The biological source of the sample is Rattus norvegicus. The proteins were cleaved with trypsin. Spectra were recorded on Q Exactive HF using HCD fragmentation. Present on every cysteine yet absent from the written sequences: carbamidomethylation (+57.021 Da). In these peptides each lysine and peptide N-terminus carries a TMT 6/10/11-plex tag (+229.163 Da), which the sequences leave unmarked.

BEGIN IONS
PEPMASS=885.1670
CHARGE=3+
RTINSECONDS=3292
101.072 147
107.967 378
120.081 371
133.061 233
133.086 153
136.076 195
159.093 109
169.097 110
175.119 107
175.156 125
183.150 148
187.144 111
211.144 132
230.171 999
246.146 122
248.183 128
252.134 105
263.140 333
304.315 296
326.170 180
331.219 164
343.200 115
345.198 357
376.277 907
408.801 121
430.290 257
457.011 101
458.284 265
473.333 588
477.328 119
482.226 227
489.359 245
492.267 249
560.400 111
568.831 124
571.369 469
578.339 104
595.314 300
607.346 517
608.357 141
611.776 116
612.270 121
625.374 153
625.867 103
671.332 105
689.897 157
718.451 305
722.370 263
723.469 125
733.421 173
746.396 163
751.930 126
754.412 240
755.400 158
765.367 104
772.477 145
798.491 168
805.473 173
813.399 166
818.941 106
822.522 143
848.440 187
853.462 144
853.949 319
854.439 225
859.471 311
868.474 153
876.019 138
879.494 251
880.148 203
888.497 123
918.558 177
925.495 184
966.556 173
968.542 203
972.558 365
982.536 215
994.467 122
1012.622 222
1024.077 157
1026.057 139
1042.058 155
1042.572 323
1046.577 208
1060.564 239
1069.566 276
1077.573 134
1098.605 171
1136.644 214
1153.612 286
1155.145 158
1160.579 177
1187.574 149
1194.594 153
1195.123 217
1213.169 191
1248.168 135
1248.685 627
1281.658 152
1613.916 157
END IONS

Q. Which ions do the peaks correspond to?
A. 120.081 imm. F, 230.171 tag ion, 345.198 b1, 376.277 y1, 430.290 a2, 458.284 b2, 568.831 y6^2+, 571.369 b3, 607.346 y3, 625.374 y7^2+, 689.897 y8^2+, 722.370 y4, 754.412 y9^2+, 805.473 b5, 818.941 y10^2+, 859.471 y11-H2O^2+, 868.474 y11^2+, 879.494 precursor-NH3^3+, 918.558 b6, 966.556 b13^2+, 968.542 y13^2+, 1024.077 b14^2+, 1042.058 y14^2+, 1098.605 y15^2+, 1136.644 y6, 1155.145 y16^2+

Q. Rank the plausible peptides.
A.
1. DLLFSIVEEELGKDCAK (prob. 0.99)

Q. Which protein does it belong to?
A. Otoferlin (Otof, Q9ERC5), residues 884 to 900; number of other genes with the same peptide: 1.

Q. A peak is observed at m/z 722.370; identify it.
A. The identity of the m/z 722.370 peak is y4: the last 4 residues (DCAK), charge 1+.